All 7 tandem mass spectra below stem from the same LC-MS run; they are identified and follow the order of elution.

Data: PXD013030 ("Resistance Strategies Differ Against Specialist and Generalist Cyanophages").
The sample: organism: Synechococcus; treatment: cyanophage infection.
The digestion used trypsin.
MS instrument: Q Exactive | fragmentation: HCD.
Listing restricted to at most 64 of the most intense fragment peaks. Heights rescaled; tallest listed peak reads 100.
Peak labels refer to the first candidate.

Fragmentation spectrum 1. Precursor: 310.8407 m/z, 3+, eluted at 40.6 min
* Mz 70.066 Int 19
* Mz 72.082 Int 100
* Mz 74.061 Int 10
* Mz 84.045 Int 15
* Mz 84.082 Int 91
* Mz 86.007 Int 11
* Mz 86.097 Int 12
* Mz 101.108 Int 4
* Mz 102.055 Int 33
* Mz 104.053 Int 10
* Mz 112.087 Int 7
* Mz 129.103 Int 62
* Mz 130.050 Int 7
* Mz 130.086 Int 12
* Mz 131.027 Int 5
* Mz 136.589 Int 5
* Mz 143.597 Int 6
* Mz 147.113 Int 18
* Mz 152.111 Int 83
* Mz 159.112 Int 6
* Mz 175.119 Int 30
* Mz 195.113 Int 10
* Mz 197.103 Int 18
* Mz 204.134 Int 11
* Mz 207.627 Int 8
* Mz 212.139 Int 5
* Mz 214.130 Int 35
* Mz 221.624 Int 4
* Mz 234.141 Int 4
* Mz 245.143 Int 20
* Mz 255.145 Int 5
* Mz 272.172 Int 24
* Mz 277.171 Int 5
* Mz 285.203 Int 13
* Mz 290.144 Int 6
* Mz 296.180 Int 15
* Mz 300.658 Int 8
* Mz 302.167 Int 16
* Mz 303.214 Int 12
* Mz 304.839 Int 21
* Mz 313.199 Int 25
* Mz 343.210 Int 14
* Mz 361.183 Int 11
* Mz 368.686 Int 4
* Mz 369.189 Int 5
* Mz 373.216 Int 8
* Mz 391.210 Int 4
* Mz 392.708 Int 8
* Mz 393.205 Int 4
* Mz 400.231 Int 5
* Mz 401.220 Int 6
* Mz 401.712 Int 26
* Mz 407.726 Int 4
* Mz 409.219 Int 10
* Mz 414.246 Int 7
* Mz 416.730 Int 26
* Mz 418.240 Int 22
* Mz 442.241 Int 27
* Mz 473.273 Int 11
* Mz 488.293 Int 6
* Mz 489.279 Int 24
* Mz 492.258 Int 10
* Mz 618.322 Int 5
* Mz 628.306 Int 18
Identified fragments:
147.113  y1
74.061  y1^2
303.214  y2
152.111  y2^2
418.240  y3
489.279  y4
245.143  y4^2
618.322  y5
214.130  b2
313.199  b3
442.241  b4
221.624  b4^2
628.306  b6
392.708  b7^2
129.103  y1-H2O
130.086  y1-NH3
143.597  y2-NH3^2
400.231  y3-H2O
300.658  y5-H2O^2
197.103  b2-NH3
285.203  a3
414.246  a4
304.839  parent-H2O^3
72.082  immonium V
84.045  immonium E-H2O
84.082  immonium K-NH3
101.108  immonium K
102.055  immonium E
112.087  immonium R-NH3
Assignment: GRVEADRK
Probability correct: 0.90
Other contenders: nothing close
Measured neutral mass: 929.500 Da

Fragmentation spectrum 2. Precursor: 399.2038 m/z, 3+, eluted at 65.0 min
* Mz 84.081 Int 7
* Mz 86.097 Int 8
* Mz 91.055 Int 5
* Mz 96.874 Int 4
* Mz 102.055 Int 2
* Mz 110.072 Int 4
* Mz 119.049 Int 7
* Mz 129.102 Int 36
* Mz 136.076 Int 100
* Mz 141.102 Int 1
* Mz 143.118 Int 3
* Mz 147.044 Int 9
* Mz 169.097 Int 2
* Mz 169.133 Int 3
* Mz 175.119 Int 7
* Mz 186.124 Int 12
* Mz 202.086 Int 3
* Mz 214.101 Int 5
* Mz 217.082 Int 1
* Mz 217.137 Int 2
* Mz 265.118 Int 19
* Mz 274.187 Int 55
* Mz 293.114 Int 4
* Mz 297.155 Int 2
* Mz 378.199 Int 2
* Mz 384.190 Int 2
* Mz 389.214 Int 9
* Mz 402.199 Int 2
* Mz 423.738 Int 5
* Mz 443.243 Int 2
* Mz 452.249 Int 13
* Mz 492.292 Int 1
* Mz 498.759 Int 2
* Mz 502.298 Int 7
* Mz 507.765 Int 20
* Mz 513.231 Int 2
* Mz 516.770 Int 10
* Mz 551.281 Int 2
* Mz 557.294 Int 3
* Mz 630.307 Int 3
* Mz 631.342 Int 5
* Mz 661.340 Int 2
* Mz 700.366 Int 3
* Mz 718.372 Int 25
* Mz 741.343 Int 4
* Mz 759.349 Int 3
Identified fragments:
175.119  y1
274.187  y2
389.214  y3
502.298  y4
631.342  y5
718.372  y6
423.738  y7^2
452.249  y8^2
516.770  y9^2
293.114  b2
700.366  y6-H2O
443.243  y8-H2O^2
507.765  y9-H2O^2
265.118  a2
186.124  internal GK
217.082  internal SE
402.199  internal EGKS
84.081  immonium K-NH3
86.097  immonium L/I
102.055  immonium E
136.076  immonium Y
Assignment: YEGKSELDVR
Probability correct: 0.99
Other contenders: nothing close
Measured neutral mass: 1194.590 Da

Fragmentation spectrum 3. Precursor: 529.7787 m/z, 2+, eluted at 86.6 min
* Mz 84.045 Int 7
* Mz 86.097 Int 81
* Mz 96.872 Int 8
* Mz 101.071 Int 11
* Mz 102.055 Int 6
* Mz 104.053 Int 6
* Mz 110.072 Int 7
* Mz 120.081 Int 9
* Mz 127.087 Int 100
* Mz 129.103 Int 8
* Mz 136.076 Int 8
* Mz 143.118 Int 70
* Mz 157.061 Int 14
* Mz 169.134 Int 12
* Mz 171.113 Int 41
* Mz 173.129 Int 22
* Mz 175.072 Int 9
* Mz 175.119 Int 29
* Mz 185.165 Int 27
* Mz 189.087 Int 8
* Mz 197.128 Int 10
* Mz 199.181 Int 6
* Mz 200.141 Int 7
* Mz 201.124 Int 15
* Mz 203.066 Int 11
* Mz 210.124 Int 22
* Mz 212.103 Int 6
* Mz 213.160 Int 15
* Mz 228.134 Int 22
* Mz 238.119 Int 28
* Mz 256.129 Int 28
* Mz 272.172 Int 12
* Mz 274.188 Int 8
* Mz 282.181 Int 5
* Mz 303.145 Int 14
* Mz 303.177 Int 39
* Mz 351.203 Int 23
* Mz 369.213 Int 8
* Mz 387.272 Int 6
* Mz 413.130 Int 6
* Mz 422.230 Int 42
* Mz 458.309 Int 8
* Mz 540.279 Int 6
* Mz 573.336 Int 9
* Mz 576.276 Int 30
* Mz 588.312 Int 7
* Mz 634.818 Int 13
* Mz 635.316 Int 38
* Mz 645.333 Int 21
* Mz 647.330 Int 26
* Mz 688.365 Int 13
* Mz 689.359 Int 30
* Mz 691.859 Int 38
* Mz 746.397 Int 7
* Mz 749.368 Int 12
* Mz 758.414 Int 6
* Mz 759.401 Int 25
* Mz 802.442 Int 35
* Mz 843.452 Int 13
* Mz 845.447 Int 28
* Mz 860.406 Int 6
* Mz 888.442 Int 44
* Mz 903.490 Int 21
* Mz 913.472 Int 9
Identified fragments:
175.119  y1
274.188  y2
387.272  y3
458.309  y4
573.336  y5
688.365  y6
759.401  y7
888.442  y8
171.113  b2
143.118  a2
84.045  immonium E-H2O
86.097  immonium L/I
102.055  immonium E
Assignment: AVEADDALVR
Probability correct: 0.99
Other contenders: nothing close
Measured neutral mass: 1057.543 Da

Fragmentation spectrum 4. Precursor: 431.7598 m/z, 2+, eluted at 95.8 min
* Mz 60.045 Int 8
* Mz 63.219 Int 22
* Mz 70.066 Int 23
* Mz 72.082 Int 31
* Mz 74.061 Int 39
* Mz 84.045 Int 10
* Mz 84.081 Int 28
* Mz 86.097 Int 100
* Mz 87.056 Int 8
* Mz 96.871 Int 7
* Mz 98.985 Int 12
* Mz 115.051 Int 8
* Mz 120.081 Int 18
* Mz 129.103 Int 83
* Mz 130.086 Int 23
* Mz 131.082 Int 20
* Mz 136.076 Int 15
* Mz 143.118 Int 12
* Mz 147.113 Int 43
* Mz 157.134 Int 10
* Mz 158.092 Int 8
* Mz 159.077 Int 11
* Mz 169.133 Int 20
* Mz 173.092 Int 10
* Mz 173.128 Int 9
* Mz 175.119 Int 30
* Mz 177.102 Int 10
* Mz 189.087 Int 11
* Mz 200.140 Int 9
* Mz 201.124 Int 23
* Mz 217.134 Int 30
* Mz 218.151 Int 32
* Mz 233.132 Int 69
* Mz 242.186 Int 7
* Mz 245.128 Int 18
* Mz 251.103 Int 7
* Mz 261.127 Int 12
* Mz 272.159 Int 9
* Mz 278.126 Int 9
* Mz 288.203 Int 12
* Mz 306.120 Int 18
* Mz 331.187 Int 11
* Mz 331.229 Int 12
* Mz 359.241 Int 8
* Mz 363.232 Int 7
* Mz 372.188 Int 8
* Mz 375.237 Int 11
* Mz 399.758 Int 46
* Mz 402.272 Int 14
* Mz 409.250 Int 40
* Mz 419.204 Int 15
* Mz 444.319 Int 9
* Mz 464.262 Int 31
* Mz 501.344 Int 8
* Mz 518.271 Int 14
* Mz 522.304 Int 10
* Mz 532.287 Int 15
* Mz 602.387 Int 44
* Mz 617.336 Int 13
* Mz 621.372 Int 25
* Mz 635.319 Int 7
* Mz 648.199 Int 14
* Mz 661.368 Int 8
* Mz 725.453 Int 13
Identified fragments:
147.113  y1
218.151  y2
331.229  y3
402.272  y4
501.344  y5
602.387  y6
261.127  b2
532.287  b5
129.103  y1-H2O
130.086  y1-NH3
200.140  y2-H2O
201.124  y2-NH3
233.132  a2
399.758  parent-CH4SO^2
272.159  internal TVA
72.082  immonium V
74.061  immonium T
84.081  immonium K-NH3
86.097  immonium L/I
Assignment: M[Oxidation]ITVALAK
Probability correct: 0.99
Other contenders: nothing close
Measured neutral mass: 861.505 Da

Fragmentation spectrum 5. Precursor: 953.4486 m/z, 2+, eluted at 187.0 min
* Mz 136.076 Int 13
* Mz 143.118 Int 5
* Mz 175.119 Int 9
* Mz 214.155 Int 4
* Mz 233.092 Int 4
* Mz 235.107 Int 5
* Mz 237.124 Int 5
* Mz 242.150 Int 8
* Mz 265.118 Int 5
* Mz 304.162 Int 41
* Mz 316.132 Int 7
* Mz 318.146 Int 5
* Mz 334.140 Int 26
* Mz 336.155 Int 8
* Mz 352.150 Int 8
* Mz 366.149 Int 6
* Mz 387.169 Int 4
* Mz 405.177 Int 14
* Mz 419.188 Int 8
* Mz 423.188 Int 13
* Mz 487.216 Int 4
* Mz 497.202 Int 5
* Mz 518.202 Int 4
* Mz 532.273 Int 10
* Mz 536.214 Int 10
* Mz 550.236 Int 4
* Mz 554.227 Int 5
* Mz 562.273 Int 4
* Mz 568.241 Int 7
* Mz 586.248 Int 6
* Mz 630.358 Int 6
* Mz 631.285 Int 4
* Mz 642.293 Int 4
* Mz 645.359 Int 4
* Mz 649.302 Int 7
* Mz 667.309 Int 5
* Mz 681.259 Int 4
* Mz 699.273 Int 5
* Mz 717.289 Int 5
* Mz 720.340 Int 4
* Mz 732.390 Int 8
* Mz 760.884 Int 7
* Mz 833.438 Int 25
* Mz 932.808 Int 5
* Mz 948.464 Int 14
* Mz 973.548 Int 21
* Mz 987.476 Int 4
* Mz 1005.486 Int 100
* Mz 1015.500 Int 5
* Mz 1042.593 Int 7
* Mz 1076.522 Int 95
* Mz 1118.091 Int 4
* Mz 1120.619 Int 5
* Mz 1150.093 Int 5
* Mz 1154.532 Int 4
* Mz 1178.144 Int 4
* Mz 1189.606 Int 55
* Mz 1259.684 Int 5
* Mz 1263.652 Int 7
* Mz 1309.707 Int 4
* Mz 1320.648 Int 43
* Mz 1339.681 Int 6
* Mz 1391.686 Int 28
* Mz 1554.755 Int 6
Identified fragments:
175.119  y1
304.162  y2
419.188  y3
532.273  y4
645.359  y5
732.390  y6
833.438  y7
948.464  y8
1005.486  y9
1076.522  y10
1189.606  y11
1320.648  y12
1391.686  y13
1554.755  y14
352.150  b3
586.248  b5
717.289  b6
987.476  y9-H2O
233.092  b2-H2O
334.140  b3-H2O
497.202  b4-H2O
568.241  b5-H2O
235.107  internal YA
237.124  internal TY-CO
242.150  internal LAG
265.118  internal TY
318.146  internal TYA-H2O
336.155  internal TYA
366.149  internal YAM
423.188  internal STYA
136.076  immonium Y
Assignment: YSTYAMLAGDTSILDER
Probability correct: 0.99
Other contenders: nothing close
Measured neutral mass: 1904.883 Da

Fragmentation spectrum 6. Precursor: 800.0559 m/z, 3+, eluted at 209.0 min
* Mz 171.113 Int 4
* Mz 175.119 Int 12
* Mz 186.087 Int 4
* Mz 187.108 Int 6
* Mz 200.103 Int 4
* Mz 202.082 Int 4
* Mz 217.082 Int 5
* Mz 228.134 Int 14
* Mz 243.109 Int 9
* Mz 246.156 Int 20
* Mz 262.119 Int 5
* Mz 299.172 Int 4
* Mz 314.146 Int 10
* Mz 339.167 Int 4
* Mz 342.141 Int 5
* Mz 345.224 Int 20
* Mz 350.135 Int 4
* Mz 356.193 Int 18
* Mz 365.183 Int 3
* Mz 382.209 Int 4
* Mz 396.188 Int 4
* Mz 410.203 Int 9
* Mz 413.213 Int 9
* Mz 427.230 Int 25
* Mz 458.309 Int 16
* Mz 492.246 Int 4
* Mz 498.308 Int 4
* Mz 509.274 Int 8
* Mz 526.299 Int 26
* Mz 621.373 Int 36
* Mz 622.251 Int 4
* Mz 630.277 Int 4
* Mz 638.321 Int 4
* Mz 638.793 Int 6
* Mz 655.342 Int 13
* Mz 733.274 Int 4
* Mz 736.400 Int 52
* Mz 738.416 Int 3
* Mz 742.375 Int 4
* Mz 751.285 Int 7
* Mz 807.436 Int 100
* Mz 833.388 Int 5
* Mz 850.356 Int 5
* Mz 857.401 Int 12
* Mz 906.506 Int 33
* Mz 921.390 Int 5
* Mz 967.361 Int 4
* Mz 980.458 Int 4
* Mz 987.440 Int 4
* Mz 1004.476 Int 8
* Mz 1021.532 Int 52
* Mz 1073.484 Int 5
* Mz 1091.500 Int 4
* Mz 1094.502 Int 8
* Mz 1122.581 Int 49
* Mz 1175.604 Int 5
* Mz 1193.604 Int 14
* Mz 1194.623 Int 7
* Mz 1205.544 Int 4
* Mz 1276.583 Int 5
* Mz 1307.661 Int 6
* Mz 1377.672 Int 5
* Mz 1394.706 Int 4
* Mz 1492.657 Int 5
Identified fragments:
175.119  y1
246.156  y2
345.224  y3
458.309  y4
621.373  y5
736.400  y6
807.436  y7
906.506  y8
1021.532  y9
1122.581  y10
1307.661  y12
228.134  b2
356.193  b3
427.230  b4
526.299  b5
655.342  b6
742.375  b7
857.401  b8
1004.476  b9
1091.500  b10
1205.544  b11
1276.583  b12
1492.657  b14
1175.604  y11-H2O
1377.672  y13-NH3
339.167  b3-NH3
410.203  b4-NH3
509.274  b5-NH3
638.321  b6-NH3
987.440  b9-NH3
1073.484  b10-H2O
498.308  a5
171.113  internal AV
186.087  internal NA
200.103  internal QA
202.082  internal SN
217.082  internal ES
243.109  internal NQ
299.172  internal QAV
314.146  internal NQA
350.135  internal SDF
413.213  internal NQAV
Assignment: LNQAVESDFSNATDVADYLVAR
Probability correct: 0.99
Other contenders: nothing close
Measured neutral mass: 2397.146 Da

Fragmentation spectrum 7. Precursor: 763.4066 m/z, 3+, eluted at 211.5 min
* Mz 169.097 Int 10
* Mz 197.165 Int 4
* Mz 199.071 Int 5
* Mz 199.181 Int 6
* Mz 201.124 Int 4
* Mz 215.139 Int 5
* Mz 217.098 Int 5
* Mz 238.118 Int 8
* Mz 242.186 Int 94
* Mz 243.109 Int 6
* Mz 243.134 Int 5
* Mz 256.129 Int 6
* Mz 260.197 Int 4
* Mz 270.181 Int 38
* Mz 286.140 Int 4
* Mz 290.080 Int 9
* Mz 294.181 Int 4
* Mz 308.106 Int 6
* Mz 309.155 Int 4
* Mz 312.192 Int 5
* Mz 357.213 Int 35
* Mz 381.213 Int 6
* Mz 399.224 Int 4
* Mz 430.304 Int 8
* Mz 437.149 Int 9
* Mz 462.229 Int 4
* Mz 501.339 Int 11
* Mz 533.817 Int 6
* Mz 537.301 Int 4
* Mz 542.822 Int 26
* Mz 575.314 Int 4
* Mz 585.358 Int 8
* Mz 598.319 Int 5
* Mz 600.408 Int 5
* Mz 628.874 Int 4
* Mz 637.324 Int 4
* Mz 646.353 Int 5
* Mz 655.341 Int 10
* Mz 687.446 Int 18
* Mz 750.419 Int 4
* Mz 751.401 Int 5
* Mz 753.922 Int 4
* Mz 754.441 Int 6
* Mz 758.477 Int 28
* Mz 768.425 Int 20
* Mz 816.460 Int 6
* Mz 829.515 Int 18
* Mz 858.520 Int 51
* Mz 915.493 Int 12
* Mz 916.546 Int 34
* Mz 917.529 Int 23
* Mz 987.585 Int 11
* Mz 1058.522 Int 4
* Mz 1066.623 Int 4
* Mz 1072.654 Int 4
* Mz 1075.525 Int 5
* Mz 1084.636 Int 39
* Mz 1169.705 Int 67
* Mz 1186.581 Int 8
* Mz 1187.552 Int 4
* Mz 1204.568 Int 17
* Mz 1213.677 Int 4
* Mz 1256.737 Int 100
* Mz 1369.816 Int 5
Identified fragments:
260.197  y2
430.304  y4
501.339  y5
600.408  y6
687.446  y7
758.477  y8
829.515  y9
916.546  y10
987.585  y11
1084.636  y12
542.822  y12^2
1213.677  y13
598.319  b6
655.341  b7
768.425  b8
915.493  b9
1075.525  b10
1204.568  b11
242.186  y2-H2O
1066.623  y12-H2O
533.817  y12-H2O^2
750.419  b8-H2O
751.401  b8-NH3
199.181  a2
238.118  internal PAS-H2O
243.109  internal GGQ
256.129  internal PAS
437.149  internal FC[Carbamidomethyl]E
Assignment: LLGGQEGIFC[Carbamidomethyl]EPASAASVAGLLK
Probability correct: 0.99
Other contenders: nothing close
Measured neutral mass: 2287.198 Da